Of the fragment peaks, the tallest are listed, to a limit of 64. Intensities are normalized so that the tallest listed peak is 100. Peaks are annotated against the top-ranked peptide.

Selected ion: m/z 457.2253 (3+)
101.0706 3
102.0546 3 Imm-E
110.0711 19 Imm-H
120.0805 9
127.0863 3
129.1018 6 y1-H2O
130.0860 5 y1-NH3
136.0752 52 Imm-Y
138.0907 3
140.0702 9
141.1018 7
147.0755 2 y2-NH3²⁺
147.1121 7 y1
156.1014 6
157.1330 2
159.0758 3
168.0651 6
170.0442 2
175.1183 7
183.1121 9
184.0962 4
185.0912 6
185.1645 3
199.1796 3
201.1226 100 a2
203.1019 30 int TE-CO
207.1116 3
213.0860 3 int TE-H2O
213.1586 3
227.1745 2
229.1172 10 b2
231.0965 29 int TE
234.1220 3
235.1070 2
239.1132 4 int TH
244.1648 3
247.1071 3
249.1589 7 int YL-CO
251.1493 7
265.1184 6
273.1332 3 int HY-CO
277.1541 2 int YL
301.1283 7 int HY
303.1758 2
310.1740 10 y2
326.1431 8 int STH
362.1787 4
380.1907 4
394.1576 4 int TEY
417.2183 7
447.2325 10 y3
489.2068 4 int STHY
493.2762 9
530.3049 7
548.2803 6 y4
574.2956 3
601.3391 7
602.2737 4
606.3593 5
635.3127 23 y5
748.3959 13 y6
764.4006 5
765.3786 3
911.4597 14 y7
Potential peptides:
1) DLTEYLSTHYK (confidence 99%)
Modified residues: none
Chemical formula: C62H92N14O21
Calculated mass: 1368.6561 Da
Precursor error: -1.5 ppm
Share of listed intensity explained: 69%
Protein: Cytochrome b-c1 complex subunit 1, mitochondrial (UQCRC1, P31930)
Protein positions: 215-225

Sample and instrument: Organism: Homo sapiens. Sample conditions: run type: fraction series; strain: HCCLM3; material: cells; health: hepatocellular carcinoma; method: Q Exactive, data-dependent LC-MS/MS. For these spectra the fragmentation method was HCD.